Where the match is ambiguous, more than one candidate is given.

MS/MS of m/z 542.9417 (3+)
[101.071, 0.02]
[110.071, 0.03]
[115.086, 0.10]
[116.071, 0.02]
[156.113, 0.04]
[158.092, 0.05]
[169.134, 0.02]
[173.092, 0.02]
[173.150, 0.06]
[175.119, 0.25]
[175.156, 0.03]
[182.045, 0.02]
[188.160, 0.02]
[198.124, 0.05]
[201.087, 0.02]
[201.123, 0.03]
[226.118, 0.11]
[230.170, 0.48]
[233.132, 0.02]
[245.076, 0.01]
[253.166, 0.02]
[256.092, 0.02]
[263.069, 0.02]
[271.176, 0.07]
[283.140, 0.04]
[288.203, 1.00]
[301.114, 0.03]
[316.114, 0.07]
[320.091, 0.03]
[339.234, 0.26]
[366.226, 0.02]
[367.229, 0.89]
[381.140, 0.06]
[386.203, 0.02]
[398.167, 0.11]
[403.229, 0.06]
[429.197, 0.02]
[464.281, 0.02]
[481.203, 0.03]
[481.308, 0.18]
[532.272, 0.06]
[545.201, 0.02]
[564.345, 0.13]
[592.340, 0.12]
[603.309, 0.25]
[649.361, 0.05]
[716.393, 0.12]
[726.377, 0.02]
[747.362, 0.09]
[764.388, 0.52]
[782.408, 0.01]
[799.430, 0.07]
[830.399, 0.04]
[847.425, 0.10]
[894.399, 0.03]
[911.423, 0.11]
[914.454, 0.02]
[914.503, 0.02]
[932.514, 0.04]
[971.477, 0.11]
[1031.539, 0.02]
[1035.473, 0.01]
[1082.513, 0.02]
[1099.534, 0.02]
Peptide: [TMT6plex]-HPQGDM[Oxidation]IAEDIR, probability 0.99
Molecular formula: C65[13C]4H112N19[15N]O23S; Theoretical neutral mass: 1625.8034 Da; Precursor error: -0.1 ppm; Bond coverage: 11 of 11; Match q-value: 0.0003; From protein: Periplakin (PPL, O60437); Position in protein: 97-108; Organism: Homo sapiens; Measured neutral mass: 1625.803 Da; Stretches of unproven order: none
Peak assignments:
y1: 175.119
y2: 288.203
y3: 403.229
y4: 532.272
y5: 603.309
y6: 716.393
y9: 1035.473
b1: 367.229
b2: 464.281
b3: 592.340
b4: 649.361
b5: 764.388
b6: 911.423
y1-NH3: 158.092
y2-NH3: 271.176
y3-NH3: 386.203
y7-CH4SO: 799.430
y8-CH4SO: 914.454
y9-CH4SO: 971.477
y10-CH4SO: 1099.534
b5-NH3: 747.362
b6-CH4SO: 847.425
b6-NH3: 894.399
b8-CH4SO: 1031.539
a1: 339.234
a3: 564.345
int AE-CO: 173.092
int PQ-CO: 198.124
int AE: 201.087
int PQ: 226.118
int ED: 245.076
int DM[Oxidation]: 263.069
int PQG: 283.140
int QGD: 301.114
int AED: 316.114
int GDM[Oxidation]: 320.091
int PQGD: 398.167
int IAED: 429.197
int PQGDM[Oxidation]: 545.201
imm(Q): 101.071
imm(H): 110.071
cleaved tag: 230.170

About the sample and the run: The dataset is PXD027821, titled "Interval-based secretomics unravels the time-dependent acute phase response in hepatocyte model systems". Species sampled: Homo sapiens. Recorded for this sample: material: secretome (cell culture supernatant). Digestion protease: trypsin. Mass spectrometer used: Q Exactive.